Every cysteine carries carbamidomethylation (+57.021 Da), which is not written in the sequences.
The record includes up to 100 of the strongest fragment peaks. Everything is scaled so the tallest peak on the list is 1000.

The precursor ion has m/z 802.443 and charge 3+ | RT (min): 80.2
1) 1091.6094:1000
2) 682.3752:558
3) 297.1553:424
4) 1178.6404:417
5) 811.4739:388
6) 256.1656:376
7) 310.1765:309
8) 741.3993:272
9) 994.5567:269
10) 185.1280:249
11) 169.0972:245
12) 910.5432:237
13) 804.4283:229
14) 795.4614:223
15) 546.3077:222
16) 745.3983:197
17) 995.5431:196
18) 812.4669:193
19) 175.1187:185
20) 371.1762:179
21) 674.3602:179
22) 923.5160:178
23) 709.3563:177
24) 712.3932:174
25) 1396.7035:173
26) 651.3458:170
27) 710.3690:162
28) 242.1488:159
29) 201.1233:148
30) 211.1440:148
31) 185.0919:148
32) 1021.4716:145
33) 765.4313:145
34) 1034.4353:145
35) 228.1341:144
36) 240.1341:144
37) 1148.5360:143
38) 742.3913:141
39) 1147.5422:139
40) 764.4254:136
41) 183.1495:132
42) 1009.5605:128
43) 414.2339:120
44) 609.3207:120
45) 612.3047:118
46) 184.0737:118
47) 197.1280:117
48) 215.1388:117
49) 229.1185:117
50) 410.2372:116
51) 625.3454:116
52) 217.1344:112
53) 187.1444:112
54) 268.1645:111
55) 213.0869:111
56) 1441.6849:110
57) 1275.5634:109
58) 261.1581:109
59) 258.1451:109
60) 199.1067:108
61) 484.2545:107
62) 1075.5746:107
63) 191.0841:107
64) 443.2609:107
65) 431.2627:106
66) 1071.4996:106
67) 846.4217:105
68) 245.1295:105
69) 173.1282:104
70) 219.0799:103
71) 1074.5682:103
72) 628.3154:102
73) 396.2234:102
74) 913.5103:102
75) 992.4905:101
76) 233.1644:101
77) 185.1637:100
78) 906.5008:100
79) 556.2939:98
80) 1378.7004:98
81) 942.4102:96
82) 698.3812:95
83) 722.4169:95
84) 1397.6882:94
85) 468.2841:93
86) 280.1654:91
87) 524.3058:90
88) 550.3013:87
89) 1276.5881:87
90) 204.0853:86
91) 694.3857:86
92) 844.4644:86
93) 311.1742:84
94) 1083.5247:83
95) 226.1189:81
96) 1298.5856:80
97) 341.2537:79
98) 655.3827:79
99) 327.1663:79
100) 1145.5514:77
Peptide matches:
- IAALQSAGVVVSMSPAQLGTTIYK: 99%
PTMs: none
Calculated mass: 2404.3036 Da
Share of listed intensity explained: 40%
Precursor neutral mass: 2404.307 Da
Order taken from the database: I1-A2, L4-A7, S12-M13, T21-I22, Y23-K24
Peaks accounted for:
| m/z | ion |
|---|---|
| 185.1280 | b2 |
| 228.1341 | int AGV |
| 256.1656 | b3 |
| 297.1553 | int PAQ |
| 310.1765 | y2 |
| 410.2372 | int PAQL |
| 524.3058 | y4 |
| 546.3077 | y10(2+) |
| 625.3454 | y5 |
| 655.3827 | b7 |
| 682.3752 | y6 |
| 694.3857 | b8-H2O |
| 712.3932 | b8 |
| 795.4614 | y7 |
| 811.4739 | b9 |
| 906.5008 | y8-NH3 |
| 910.5432 | b10 |
| 923.5160 | y8 |
| 994.5567 | y9 |
| 1074.5682 | y10-NH3 |
| 1075.5746 | y21(2+) |
| 1091.6094 | y10 |
| 1178.6404 | y11 |
| 1378.7004 | y13-H2O |
| 1396.7035 | y13 |
Further peaks fit a co-eluting peptide: KEPLCLPTQPSLSQWHNCWVAGWGQVK (4+), giving b2 258.1451, y4 431.2627, b4 468.2841, b5 628.3154, y6 674.3602, b6 741.3993, y7 745.3983, y8 844.4644, y12 1441.6849

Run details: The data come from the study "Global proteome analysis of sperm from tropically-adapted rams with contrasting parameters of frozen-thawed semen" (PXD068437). The sample under study is from Ovis aries. Proteins were subjected to digestion with trypsin. The instrument used was Q Exactive Plus.